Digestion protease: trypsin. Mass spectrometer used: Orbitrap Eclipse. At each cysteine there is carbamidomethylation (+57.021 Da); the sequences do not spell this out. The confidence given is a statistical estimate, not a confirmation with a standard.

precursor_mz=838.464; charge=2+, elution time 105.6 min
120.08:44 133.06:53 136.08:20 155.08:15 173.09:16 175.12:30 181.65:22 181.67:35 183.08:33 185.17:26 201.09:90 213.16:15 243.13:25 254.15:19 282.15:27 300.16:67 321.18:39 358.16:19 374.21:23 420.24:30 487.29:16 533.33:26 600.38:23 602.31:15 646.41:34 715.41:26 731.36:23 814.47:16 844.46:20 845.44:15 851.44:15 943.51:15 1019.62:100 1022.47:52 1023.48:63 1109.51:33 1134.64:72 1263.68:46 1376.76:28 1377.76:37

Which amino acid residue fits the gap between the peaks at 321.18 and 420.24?
Between the peaks lies a gap of 99.06, matching valine (V), for which the residue mass is 99.07.

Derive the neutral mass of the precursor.
That works out to 1674.913 Da: (m/z − 1.00728) × 2.

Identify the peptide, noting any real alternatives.
EAVLEDPYILLVSSK
ID confidence: confident

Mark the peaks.
136.08	Y immonium
173.09	a2
183.08	b2-H2O
185.17	int. VL-CO
201.09	b2
213.16	int. VL
243.13	int. LE
282.15	b3-H2O
300.16	b3
321.18	y3
358.16	int. LED
374.21	int. PYI
420.24	y4
487.29	int. PYIL
533.33	y5
600.38	int. PYILL
646.41	y6
1019.62	y9
1134.64	y10
1263.68	y11
1376.76	y12
1377.76	y12 isotope

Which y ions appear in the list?
y3, y4, y5, y6, y9, y10, y11 and y12.